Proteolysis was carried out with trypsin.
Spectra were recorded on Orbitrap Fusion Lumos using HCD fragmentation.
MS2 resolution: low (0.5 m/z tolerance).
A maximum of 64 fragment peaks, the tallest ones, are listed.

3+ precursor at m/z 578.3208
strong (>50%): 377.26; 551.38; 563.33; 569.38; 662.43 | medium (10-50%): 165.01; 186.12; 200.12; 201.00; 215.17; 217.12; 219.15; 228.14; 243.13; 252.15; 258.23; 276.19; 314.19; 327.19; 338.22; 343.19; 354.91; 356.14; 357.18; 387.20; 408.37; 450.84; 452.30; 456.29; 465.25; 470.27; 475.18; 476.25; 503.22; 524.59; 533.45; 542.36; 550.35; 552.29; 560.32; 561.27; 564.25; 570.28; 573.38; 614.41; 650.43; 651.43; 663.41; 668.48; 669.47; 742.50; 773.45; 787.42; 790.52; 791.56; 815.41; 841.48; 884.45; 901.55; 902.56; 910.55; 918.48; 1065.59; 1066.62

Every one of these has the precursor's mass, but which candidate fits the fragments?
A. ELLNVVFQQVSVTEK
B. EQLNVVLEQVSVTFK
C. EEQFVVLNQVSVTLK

Result: A, ELLNVVFQQVSVTEK. The number of matched b and y ions is 15 for A, 1 for B and 2 for C.

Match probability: 0.99
Peaks accounted for: [(276.19, "y2"), (377.26, "y3"), (476.25, "y4"), (563.33, "y5"), (662.43, "y6"), (790.52, "y7"), (918.48, "y8"), (1065.59, "y9"), (533.45, "y9(2+)"), (243.13, "b2"), (470.27, "b4"), (569.38, "b5"), (668.48, "b6"), (815.41, "b7"), (408.37, "b7(2+)"), (258.23, "y2-H2O"), (338.22, "b3-H2O"), (452.30, "b4-H2O"), (551.38, "b5-H2O"), (650.43, "b6-H2O"), (651.43, "b6-NH3"), (215.17, "a2"), (564.25, "y5 M+1"), (570.28, "b5 M+1"), (663.41, "y6 M+1"), (669.47, "b6 M+1"), (791.56, "y7 M+1"), (1066.62, "y9 M+1")]